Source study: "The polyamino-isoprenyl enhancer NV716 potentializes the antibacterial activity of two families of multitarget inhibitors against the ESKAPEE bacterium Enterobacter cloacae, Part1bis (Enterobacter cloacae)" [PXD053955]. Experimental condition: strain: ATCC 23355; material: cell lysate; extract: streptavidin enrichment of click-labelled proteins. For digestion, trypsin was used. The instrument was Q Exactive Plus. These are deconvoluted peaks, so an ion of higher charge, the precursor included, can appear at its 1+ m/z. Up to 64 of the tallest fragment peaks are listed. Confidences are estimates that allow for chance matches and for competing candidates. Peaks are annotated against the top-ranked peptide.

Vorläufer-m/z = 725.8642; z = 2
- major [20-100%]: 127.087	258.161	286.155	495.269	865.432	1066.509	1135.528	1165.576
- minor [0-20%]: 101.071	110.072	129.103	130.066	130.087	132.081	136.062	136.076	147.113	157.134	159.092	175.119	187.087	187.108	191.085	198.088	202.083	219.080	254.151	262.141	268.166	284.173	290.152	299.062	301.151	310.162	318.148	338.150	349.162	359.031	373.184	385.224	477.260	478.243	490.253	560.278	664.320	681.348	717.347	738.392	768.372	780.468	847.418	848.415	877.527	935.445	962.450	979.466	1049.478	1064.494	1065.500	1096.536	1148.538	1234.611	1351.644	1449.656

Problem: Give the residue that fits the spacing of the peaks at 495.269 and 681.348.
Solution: The separation is 186.079, consistent with tryptophan (W) at residue mass 186.079.

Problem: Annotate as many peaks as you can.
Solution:
286.155	b2
865.432	y7
495.269	y4
1066.509	y9
1165.576	y10
258.161	a2
478.243	y4-NH3
681.348	y5
979.466	y8
385.224	b3
159.092	imm. W
768.372	y6
301.151	int VSN
110.072	imm. H
147.113	y1
129.103	y1-H2O
284.173	y2
847.418	y7-H2O
1351.644	y11
477.260	y4-H2O
349.162	int PNH
1049.478	y9-NH3
1148.538	y10-NH3
717.347	prec-NH3^2
187.108	int VS
664.320	y5-NH3
130.087	y1-NH3
962.450	y8-NH3
202.083	int SN

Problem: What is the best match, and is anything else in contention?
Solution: VWVSNPSWPNHK
Match probability: 0.99